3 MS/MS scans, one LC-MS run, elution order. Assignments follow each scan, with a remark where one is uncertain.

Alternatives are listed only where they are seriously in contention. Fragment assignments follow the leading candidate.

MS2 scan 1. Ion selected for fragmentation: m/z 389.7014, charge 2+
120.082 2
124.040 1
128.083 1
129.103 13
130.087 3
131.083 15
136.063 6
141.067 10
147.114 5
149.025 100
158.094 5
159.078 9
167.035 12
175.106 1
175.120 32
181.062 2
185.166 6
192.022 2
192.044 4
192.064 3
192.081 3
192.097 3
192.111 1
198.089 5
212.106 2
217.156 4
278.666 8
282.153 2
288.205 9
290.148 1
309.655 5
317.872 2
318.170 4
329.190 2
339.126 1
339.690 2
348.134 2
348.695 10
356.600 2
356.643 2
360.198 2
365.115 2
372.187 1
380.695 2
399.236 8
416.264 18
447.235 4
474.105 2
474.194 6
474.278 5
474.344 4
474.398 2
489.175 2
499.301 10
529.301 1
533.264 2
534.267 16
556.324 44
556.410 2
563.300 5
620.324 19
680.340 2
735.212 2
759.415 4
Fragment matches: 175.120 -> y1, 288.205 -> y2, 416.264 -> y3, 563.300 -> y4, 282.153 -> y4^2, 620.324 -> y5, 159.078 -> b2, 158.094 -> y1-NH3, 399.236 -> y3-NH3, 499.301 -> y4-CH4SO, 556.324 -> y5-CH4SO, 141.067 -> b2-H2O, 198.089 -> b3-H2O, 131.083 -> a2, 380.695 -> prec-H2O^2
Interpretation: GTGM[Oxidation]QIR [85%]
Calculated mass: 777.3803 Da; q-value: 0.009; Species: Homo sapiens

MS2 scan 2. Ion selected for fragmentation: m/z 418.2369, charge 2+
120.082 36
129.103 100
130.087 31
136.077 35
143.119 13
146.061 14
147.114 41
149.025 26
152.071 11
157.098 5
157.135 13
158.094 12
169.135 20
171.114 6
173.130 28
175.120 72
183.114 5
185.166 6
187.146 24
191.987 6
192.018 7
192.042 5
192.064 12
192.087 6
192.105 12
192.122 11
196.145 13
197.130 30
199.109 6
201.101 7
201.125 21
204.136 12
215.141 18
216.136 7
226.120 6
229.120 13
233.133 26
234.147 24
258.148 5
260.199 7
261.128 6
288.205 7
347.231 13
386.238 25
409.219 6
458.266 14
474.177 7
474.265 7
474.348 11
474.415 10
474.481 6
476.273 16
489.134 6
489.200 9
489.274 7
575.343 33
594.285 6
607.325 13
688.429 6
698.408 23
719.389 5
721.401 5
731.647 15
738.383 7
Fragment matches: 147.114 -> y1, 234.147 -> y2, 347.231 -> y3, 476.273 -> y4, 575.343 -> y5, 688.429 -> y6, 261.128 -> b2, 129.103 -> y1-H2O, 130.087 -> y1-NH3, 216.136 -> y2-H2O, 458.266 -> y4-H2O, 197.130 -> b2-CH4SO, 233.133 -> a2, 386.238 -> prec-CH4SO^2
Interpretation: M[Oxidation]LVELSK [95%]
Calculated mass: 834.4521 Da; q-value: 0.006; Species: Homo sapiens

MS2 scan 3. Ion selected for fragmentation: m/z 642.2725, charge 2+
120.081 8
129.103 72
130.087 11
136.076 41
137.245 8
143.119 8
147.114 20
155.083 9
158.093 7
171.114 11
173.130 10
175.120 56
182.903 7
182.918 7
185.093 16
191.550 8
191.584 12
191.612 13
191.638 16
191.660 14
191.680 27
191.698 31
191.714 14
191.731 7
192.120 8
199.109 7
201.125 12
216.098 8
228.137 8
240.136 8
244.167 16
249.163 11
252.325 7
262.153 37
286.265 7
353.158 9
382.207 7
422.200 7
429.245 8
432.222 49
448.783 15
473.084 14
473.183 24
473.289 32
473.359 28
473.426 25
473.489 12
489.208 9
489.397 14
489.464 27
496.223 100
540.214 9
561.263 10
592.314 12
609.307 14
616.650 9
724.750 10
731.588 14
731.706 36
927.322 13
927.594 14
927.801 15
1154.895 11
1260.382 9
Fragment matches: none made
Interpretation: no reliable match

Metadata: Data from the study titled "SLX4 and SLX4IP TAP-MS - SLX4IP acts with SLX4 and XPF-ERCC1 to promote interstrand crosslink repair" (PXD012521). Origin (species): Homo sapiens. Experimental condition: strain: HEK293T; material: cells; treatment: untreated; extract: tandem affinity purification (streptavidin and S-protein beads). Digestion: trypsin. Peptides were fragmented with HCD and the spectra were recorded on Q Exactive.